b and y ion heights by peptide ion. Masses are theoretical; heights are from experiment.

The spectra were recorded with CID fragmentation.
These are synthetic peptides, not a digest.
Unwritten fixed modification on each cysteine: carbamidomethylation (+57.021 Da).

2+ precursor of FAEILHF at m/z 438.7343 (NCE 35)
166.086	10	y1
219.113	49	b2
303.145	8	y2
329.682	2	y5++
348.155	17	b3
356.195	11	b6++
365.200	7	y6++
416.229	22	y3
461.239	7	b4
529.313	20	y4
574.324	5	b5
658.356	100	y5
711.382	11	b6
729.393	14	y6

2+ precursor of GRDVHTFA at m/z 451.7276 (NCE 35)
237.123	35	y2
238.119	4	y4++
283.146	5	b5++
329.157	27	b3
333.670	93	b6++
338.171	20	y3
407.204	100	b7++
428.225	9	b4
475.230	3	y4
565.284	64	b5
574.298	20	y5
666.332	28	b6

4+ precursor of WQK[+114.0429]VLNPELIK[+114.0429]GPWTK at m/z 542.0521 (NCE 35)
248.160	2	y2
266.150	3	y4++
279.145	1	b3++
294.661	2	y5++
315.145	9	b2
328.679	6	b4++
352.878	2	y8+++
385.221	15	b5++
395.892	2	y9+++
415.730	20	y6++
428.243	61	y10+++
434.240	23	y3
442.243	24	b6++
466.258	19	y11+++
472.272	10	y7++
503.952	12	y12+++
526.631	17	b11+++
528.814	17	y8++
531.293	24	y4
555.291	5	b8++
557.283	3	b3
577.990	1	b13+++
588.314	32	y5
593.335	3	y9++
611.833	11	b9++
617.688	14	y14+++
640.016	8	b14+++
641.861	100	y10++
656.351	14	b4
660.374	9	y15+++
668.375	9	b10++
673.699	9	b15+++
698.883	38	y11++
755.425	19	y12++
769.436	12	b5
789.444	1	b11++
804.959	2	y13++
817.954	2	b12++
830.452	6	y6
866.481	25	b13++
883.478	11	b6
943.536	2	y7

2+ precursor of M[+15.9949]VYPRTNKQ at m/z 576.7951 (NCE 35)
247.111	28	b2
275.171	6	y2
372.212	9	y6++
410.174	62	b3
453.743	56	y7++
490.262	6	y4
503.761	47	b8++
663.328	6	b5
743.416	100	y6
878.419	12	b7
906.479	41	y7
1005.548	6	y8
1006.514	41	b8

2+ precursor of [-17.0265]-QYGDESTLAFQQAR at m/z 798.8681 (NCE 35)
246.156	5	y2
275.103	3	b2
332.124	3	b3
374.215	17	y3
417.235	9	y7++
447.151	7	b4
502.273	64	y4
511.275	6	y9++
576.194	27	b5
633.310	29	y11++
649.342	81	y5
661.820	9	y12++
663.226	16	b6
720.379	100	y6
743.352	3	y13++
764.273	8	b7
833.463	29	y7
877.357	21	b8
934.510	15	y8
948.395	69	b9
1021.543	15	y9
1095.463	40	b10
1150.585	2	y10
1223.521	3	b11
1265.612	1	y11
1322.634	4	y12
1351.580	13	b12
1422.617	14	b13

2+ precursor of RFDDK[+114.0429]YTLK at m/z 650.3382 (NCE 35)
260.197	8	y2
304.177	3	b2
361.245	8	y3
388.688	2	b5++
419.204	22	b3
470.220	6	b6++
520.743	9	b7++
524.308	5	y4
534.231	100	b4
572.288	2	y8++
577.285	9	b8++
766.446	76	y5
776.369	9	b5
881.473	18	y6
939.432	20	b6
996.500	7	y7
1040.480	16	b7
1143.568	3	y8
1153.564	34	b8